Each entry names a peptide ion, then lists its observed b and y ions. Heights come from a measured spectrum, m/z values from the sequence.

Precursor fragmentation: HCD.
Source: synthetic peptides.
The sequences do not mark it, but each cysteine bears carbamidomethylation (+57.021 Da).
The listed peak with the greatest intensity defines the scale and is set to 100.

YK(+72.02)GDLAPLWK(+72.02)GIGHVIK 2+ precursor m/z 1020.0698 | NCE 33
  147.113   7 [y1]
  260.197   6 [y2]
  359.265   2 [y3]
  364.187   37 [b2]
  421.208   13 [b3]
  496.324   6 [y4]
  536.235   21 [b4]
  553.346   19 [y5]
  555.327   2 [y9²⁺]
  649.319   5 [b5]
  660.395   6 [y11²⁺]
  666.430   5 [y6]
  720.356   8 [b6]
  723.451   33 [y7]
  923.567   23 [y8]
  1109.647   23 [y9]
  1222.731   8 [y10]
  1319.783   100 [y11]
  1390.821   26 [y12]
  1503.905   6 [y13]
  1618.932   3 [y14]
  1675.953   23 [y15]

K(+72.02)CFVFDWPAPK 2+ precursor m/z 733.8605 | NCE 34
  147.113   12 [y1]
  244.166   100 [y2]
  315.203   10 [y3]
  412.255   68 [y4]
  598.335   39 [y5]
  713.362   10 [y6]
  860.430   27 [y7]
  959.499   24 [y8]
  1106.567   37 [y9]

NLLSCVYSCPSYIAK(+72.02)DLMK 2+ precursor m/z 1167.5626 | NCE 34
  147.113   16 [y1]
  228.134   29 [b2]
  341.218   42 [b3]
  506.264   16 [y4]
  706.380   14 [y5]
  742.860   15 [y12²⁺]
  777.417   31 [y6]
  890.502   17 [y7]
  1237.650   40 [y10]
  1281.560   100 [b11]

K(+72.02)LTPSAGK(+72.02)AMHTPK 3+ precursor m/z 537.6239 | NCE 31
  147.113   100 [y1]
  241.640   2 [y4²⁺]
  244.166   24 [y2]
  314.207   19 [b2]
  342.679   2 [y6²⁺]
  345.213   9 [y3]
  415.255   28 [b3]
  442.737   7 [y7²⁺]
  464.261   7 [b8²⁺]
  471.247   9 [y8²⁺]
  482.272   5 [y4]
  506.766   7 [y9²⁺]
  550.282   14 [y10²⁺]
  598.808   45 [y11²⁺]
  599.340   3 [b5]
  613.313   2 [y5]
  649.332   22 [y12²⁺]
  670.377   1 [b6]
  684.350   13 [y6]
  684.353   13 [b12²⁺]
  705.874   3 [y13²⁺]
  727.398   4 [b7]
  884.466   5 [y7]
  927.515   6 [b8]
  941.487   12 [y8]
  1012.524   4 [y9]
  1099.556   11 [y10]

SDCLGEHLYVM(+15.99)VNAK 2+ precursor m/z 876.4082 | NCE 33
  147.113   78 [y1]
  203.066   15 [b2]
  218.150   88 [y2]
  332.193   100 [y3]
  431.261   43 [y4]
  533.202   9 [b5]
  545.789   18 [y9²⁺]
  578.297   33 [y5]
  677.365   34 [y6]
  695.363   11 [y12²⁺]
  840.428   59 [y7]
  953.512   46 [y8]
  1090.571   46 [y9]
  1219.614   14 [y10]
  1276.635   34 [y11]

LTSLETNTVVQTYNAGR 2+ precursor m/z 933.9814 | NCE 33
  175.119   37 [y1]
  215.139   18 [b2]
  302.171   25 [b3]
  681.331   42 [y6]
  809.390   53 [y7]
  908.458   100 [y8]
  1007.527   50 [y9]
  1108.575   39 [y10]
  1222.617   39 [y11]
  1323.665   80 [y12]
  1452.708   41 [y13]
  1564.785   16 [b14]
  1652.824   15 [y15]

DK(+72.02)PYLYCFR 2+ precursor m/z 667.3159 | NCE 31
  175.119   100 [y1]
  316.150   62 [b2]
  322.187   10 [y2]
  413.203   25 [b3]
  482.218   2 [y3]
  576.266   28 [b4]
  852.414   8 [b6]
  921.429   9 [y6]

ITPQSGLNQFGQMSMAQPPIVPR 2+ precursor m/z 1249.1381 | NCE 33
  175.119   65 [y1]
  272.172   36 [y2]
  678.430   100 [y6]
  1095.598   46 [y10]
  1411.719   36 [y13]

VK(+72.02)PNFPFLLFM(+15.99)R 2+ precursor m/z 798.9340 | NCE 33
  175.119   30 [y1]
  300.192   89 [b2]
  322.154   9 [y2]
  469.223   15 [y3]
  470.260   18 [y7²⁺]
  543.794   9 [y8²⁺]
  582.307   10 [y4]
  649.342   8 [y10²⁺]
  842.459   13 [y6]
  939.512   85 [y7]
  1086.580   26 [y8]
  1200.623   9 [y9]
  1297.676   100 [y10]

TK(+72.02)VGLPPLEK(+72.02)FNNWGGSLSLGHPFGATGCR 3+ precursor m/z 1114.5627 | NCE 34
  175.119   17 [y1]
  201.123   4 [b3²⁺]
  302.171   100 [b2]
  383.229   9 [b7²⁺]
  392.171   3 [y3]
  401.239   34 [b3]
  458.261   35 [b4]
  571.345   7 [b5]
  621.277   9 [y6]
  1059.479   23 [y10]
  1289.119   19 [y23²⁺]
  1471.224   3 [y27²⁺]
  1516.733   7 [y15]
  1573.754   8 [y16]

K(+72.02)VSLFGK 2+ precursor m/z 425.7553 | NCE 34
  147.113   56 [y1]
  204.134   88 [y2]
  276.163   12 [y5²⁺]
  300.192   24 [b2]
  351.203   97 [y3]
  387.224   19 [b3]
  464.287   8 [y4]
  551.319   100 [y5]
  650.387   44 [y6]

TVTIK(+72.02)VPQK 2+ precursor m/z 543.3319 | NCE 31
  147.113   26 [y1]
  201.123   68 [b2]
  275.171   3 [y2]
  302.171   20 [b3]
  336.208   3 [y5²⁺]
  372.224   100 [y3]
  392.750   2 [y6²⁺]
  415.255   20 [b4]
  443.274   7 [y7²⁺]
  470.279   1 [b8²⁺]
  471.293   21 [y4]
  671.409   43 [y5]
  784.493   13 [y6]
  885.540   70 [y7]